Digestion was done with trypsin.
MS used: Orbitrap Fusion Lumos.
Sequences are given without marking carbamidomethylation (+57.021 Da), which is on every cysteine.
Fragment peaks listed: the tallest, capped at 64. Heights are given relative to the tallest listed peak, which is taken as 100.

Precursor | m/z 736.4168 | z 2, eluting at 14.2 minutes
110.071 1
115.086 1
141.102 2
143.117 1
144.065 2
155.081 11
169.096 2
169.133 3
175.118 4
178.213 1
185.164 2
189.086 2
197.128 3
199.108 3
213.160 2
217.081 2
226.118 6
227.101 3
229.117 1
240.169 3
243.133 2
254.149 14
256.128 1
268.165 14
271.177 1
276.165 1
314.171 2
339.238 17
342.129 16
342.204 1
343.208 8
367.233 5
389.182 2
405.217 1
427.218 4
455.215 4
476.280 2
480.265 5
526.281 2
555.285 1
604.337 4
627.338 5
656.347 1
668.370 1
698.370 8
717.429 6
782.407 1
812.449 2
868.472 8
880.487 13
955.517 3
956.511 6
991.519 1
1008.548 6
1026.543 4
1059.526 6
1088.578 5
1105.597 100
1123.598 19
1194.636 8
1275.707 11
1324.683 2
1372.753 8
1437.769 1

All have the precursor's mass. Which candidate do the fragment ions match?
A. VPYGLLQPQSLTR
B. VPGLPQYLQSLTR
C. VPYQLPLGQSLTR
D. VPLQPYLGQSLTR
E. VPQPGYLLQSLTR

Final answer: B, VPGLPQYLQSLTR.

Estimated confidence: 0.99
Identified fragments: 1105.597 [y9+], 339.238 [a4+], 268.165 [int. PGL], 254.149 [b3+], 880.487 [y7+], 155.081 [int. PG], 1275.707 [y11+], 1372.753 [y12+], 1008.548 [y8+], 717.429 [y6+], 226.118 [int. PQ], 367.233 [b4+], 1088.578 [y9-NH3+], 175.118 [y1+], 604.337 [y5+], 169.133 [a2+], 197.128 [b2+], 389.182 [int. PQY], 476.280 [y4+], 991.519 [y8-NH3+], 276.165 [y2+]